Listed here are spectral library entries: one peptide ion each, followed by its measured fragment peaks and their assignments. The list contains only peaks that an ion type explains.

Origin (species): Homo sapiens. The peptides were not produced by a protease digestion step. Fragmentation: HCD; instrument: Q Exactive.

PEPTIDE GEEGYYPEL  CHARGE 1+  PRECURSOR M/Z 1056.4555
m/z=86.097 i=141 ion=L/I immonium
m/z=136.076 i=278 ion=Y immonium
m/z=187.072 i=105 ion=b2+
m/z=243.134 i=130 ion=y2-H2O+
m/z=316.114 i=65 ion=b3+
m/z=340.187 i=53 ion=y3-H2O+
m/z=350.135 i=214 ion=EGY internal
m/z=358.197 i=999 ion=y3+
m/z=390.167 i=57 ion=YPE internal
m/z=479.177 i=77 ion=EEGY internal
m/z=508.205 i=137 ion=a5+
m/z=518.188 i=58 ion=b5-H2O+
m/z=521.261 i=426 ion=y4+
m/z=536.198 i=166 ion=b5+
m/z=671.265 i=197 ion=a6+
m/z=681.253 i=102 ion=b6-H2O+
m/z=699.266 i=136 ion=b6+
Confidence in the match: confident, 99%

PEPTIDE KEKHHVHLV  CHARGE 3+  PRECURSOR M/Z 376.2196
m/z=84.045 i=81 ion=E-H2O immonium
m/z=84.081 i=607 ion=K-NH3 immonium
m/z=86.097 i=999 ion=L/I immonium
m/z=102.055 i=156 ion=E immonium
m/z=110.072 i=380 ion=H immonium
m/z=118.086 i=168 ion=y1+
m/z=231.170 i=83 ion=y2+
m/z=240.135 i=78 ion=b2-H2O+
m/z=302.682 i=64 ion=y5++
m/z=370.547 i=185 ion=precursor-NH3+++
m/z=374.193 i=39 ion=HHV internal
m/z=435.256 i=62 ion=y7++
m/z=440.233 i=262 ion=b7-NH3++
m/z=448.746 i=281 ion=b7++
m/z=496.779 i=71 ion=b8-NH3++
m/z=499.776 i=79 ion=y8++
m/z=505.288 i=115 ion=b8++
Confidence in the match: confident, 99%

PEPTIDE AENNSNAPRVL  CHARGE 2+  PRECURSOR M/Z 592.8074
m/z=84.045 i=192 ion=E-H2O immonium
m/z=86.097 i=999 ion=L/I immonium
m/z=87.056 i=118 ion=N immonium
m/z=102.055 i=251 ion=E immonium
m/z=132.102 i=271 ion=y1+
m/z=173.092 i=343 ion=a2+
m/z=201.087 i=299 ion=b2+
m/z=484.254 i=91 ion=y9-NH3++
m/z=484.323 i=639 ion=y4+
m/z=555.360 i=311 ion=y5+
m/z=669.407 i=270 ion=y6+
m/z=756.440 i=283 ion=y7+
m/z=870.486 i=152 ion=y8+
m/z=967.511 i=87 ion=y9-NH3+
m/z=984.523 i=183 ion=y9+
Confidence in the match: confident, 99%

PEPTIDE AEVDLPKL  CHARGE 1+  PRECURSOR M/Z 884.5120
m/z=70.066 i=42 ion=P immonium
m/z=72.081 i=43 ion=V immonium
m/z=84.081 i=27 ion=K-NH3 immonium
m/z=86.097 i=101 ion=L/I immonium
m/z=132.102 i=23 ion=y1+
m/z=173.092 i=17 ion=a2+
m/z=201.087 i=118 ion=b2+
m/z=211.144 i=14 ion=LP internal
m/z=226.155 i=529 ion=PK internal
m/z=229.118 i=13 ion=EV internal
m/z=260.197 i=63 ion=y2+
m/z=300.156 i=40 ion=b3+
m/z=328.186 i=24 ion=VDL internal
m/z=339.239 i=37 ion=y3-H2O+
m/z=357.250 i=999 ion=y3+
m/z=415.183 i=203 ion=b4+
m/z=470.334 i=136 ion=y4+
m/z=500.273 i=75 ion=a5+
m/z=510.257 i=14 ion=b5-H2O+
m/z=528.267 i=91 ion=b5+
m/z=585.361 i=54 ion=y5+
m/z=625.322 i=22 ion=b6+
m/z=684.429 i=64 ion=y6+
m/z=866.501 i=30 ion=precursor-H2O+
Confidence in the match: confident, 99%